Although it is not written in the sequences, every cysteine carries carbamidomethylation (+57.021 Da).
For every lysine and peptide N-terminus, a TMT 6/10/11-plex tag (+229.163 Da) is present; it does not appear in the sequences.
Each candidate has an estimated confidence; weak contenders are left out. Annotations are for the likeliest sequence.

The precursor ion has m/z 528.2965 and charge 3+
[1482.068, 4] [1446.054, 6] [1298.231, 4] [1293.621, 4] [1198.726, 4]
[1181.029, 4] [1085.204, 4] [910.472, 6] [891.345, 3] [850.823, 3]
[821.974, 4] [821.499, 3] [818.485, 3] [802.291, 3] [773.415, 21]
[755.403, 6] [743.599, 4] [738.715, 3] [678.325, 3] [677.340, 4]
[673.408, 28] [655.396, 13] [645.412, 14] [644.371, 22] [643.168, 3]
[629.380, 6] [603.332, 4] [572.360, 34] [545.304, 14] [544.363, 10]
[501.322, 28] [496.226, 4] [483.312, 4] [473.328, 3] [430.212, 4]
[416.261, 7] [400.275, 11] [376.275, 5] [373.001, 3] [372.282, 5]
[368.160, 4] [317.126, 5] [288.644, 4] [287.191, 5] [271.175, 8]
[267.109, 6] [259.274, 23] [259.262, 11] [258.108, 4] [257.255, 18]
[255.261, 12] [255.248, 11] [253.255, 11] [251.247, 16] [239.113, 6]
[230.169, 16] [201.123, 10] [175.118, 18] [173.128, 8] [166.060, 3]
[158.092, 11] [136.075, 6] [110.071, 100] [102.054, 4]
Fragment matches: y1 at 175.118, y3 at 416.261, y4 at 545.304, y5 at 644.371, y6 at 773.415, y7 at 910.472, b1 at 287.191, b2 at 400.275, b3 at 501.322, b4 at 572.360, b5 at 673.408, y1-NH3 at 158.092, y2-NH3 at 271.175, y6-H2O at 755.403, b3-H2O at 483.312, b5-H2O at 655.396, a2 at 372.282, a3 at 473.328, a4 at 544.363, a5 at 645.412, int TH at 239.113, int EQ at 258.108, int HE at 267.109, E immonium at 102.054, H immonium at 110.071, tag ion at 230.169
Top hit: GLTATHEVEQLR
ID confidence: confident
Could also be: none
Molecular formula: C65[13C]4H116N19[15N]O22
Matched intensity: 63%
Order not shown by the fragments: Q10-L11

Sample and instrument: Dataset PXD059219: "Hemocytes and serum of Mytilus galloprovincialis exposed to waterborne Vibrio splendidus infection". The sample material stems from Mytilus galloprovincialis. Experimental condition: run type: fraction series; material: hemocytes; tmt mix: 5 control and 5 Vibrio splendidus infected pools; fraction: high pH fraction 3. Protease used: trypsin. Analysis was carried out on LTQ Orbitrap Elite.